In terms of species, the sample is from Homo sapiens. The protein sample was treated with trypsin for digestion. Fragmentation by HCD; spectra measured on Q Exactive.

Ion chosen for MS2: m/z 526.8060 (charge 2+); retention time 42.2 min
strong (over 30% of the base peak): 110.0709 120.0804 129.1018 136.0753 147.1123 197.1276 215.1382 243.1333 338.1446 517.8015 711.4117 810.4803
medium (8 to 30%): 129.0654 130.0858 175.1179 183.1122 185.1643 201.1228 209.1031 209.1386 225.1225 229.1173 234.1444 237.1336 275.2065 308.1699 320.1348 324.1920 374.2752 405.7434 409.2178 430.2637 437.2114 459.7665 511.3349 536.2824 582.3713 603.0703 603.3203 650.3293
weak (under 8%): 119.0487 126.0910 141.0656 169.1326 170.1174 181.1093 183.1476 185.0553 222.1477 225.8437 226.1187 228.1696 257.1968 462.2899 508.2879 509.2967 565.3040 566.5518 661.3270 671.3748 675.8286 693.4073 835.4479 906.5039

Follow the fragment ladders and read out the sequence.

The precursor appears at m/z 526.8060 with charge 2+; its neutral mass is 1051.597 Da.

Start at 19.018 (water plus a proton) and follow the y series from the C-terminus:
y1 147.1123: +128.0945 = K
y2 275.2065: +128.0942 = K
y3 374.2752: +99.0687 = V
y4 511.3349: +137.0597 = H
y5 582.3713: +71.0364 = A
y6 711.4117: +129.0404 = E
y7 810.4803: +99.0686 = V
Taking the last y ion from MH+ leaves 242.12 = a gap that may be E + L/I, or K + N (this step gives no order)

b ladder as read from the N-terminus, with a proton (1.007) as the base:
b2 243.1333: +242.1260 = a gap that may be E + L/I, or K + N (this step gives no order)
b ion 906.5039: +663.3706 = a gap, not read here
End of the b ladder to MH+ - H2O: 128.09 = K

Result: [242.1260]VEAHVKK, incomplete where a mass is shown.

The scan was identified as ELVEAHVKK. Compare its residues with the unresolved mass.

242.1260 = EL (calculated 242.127)
Calculated mass 1051.603 Da; observed 1051.597 Da.

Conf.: 0.99
Fragment matches:
147.11  y(1)
275.21  y(2)
374.28  y(3)
511.33  y(4)
582.37  y(5)
711.41  y(6)
810.48  y(7)
405.74  y(7)++
462.29  y(8)++
243.13  b(2)
906.50  b(8)
129.10  y(1)-H2O
130.09  y(1)-NH3
257.20  y(2)-H2O
693.41  y(6)-H2O
225.12  b(2)-H2O
324.19  b(3)-H2O
661.33  b(6)-H2O
215.14  a(2)
517.80  precursor-H2O++
181.11  internal AH-CO
201.12  internal VE-CO
209.10  internal AH
209.14  internal HV-CO
228.17  internal VK
229.12  internal VE
237.13  internal HV
308.17  internal AHV
320.13  internal EAH-H2O
338.14  internal EAH
437.21  internal VEAH
110.07  immonium H